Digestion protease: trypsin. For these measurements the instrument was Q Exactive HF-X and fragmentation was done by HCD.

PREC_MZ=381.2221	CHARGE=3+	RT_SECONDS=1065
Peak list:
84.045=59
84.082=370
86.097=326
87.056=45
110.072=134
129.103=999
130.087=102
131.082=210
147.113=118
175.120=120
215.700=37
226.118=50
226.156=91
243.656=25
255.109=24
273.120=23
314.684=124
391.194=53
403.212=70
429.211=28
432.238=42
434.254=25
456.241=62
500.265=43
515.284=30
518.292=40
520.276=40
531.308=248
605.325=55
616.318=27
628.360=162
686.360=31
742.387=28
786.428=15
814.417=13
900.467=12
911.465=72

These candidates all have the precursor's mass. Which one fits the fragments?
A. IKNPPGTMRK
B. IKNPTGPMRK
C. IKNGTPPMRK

IKNGTPPMRK, choice C. Ion matches (b and y): 4 for A, 5 for B and 7 for C.

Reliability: 99%
Peak annotations: 147.113 y1; 434.254 y3; 531.308 y4; 628.360 y5; 314.684 y5(2+); 786.428 y7; 900.467 y8; 129.103 y1-18; 130.087 y1-17; 255.109 internal NGT-18; 273.120 internal NGT; 84.082 immonium K-17; 86.097 immonium L/I; 87.056 immonium N